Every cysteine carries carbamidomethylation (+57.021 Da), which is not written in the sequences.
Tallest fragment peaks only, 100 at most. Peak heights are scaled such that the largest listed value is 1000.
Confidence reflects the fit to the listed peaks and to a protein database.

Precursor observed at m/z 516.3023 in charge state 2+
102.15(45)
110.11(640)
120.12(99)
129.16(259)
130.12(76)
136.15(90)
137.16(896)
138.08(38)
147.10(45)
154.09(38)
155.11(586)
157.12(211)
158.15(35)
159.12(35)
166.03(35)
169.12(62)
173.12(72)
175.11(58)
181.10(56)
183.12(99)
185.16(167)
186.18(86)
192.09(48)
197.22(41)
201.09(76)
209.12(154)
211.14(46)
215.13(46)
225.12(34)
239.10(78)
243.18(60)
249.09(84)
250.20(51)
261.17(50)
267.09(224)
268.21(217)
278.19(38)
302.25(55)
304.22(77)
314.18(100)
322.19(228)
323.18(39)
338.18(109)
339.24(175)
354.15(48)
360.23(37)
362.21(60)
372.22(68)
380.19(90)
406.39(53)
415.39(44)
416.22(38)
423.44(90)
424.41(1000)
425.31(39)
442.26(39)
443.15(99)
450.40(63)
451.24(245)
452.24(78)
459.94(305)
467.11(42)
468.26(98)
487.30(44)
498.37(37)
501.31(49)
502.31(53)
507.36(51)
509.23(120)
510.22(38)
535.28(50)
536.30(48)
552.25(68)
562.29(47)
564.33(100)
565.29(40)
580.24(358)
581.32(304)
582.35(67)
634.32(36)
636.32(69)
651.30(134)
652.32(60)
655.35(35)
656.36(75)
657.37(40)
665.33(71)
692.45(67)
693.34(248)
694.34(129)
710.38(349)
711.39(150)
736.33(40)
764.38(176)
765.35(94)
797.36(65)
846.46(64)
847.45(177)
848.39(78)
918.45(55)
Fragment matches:
424.41: y7^2
137.16: y1-18
110.11: Imm-H
155.11: y1
710.38: y6
459.94: y8^2
581.32: y5
693.34: b6
451.24: b4
322.19: b3
268.21: y2
157.12: a2
847.45: y7
764.38: b7
339.24: y3
185.16: b2
711.39: y6 iso1
694.34: b6 iso1
564.33: b5
468.26: y4
765.35: b7 iso1
452.24: b4 iso1
848.39: y7 iso1
304.22: b3-18
582.35: y5 iso1
692.45: y6-18
918.45: y8
565.29: b5 iso1
Putative IDs:
  LAHEIEALK[+8.0142] | 0.99
PTMs: a heavy SILAC label on K9
Theoretical neutral mass: 1030.5902 Da
Mass error: -0.2 ppm
Explained intensity: 58%
Protein match: Nardilysin (NRDC, O43847)
Location: 1053-1061
Stretches of unproven order: none

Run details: Organism of origin: Homo sapiens. Instrument | Orbitrap Fusion. Fragment masses are of low resolution, good to about 0.5 m/z.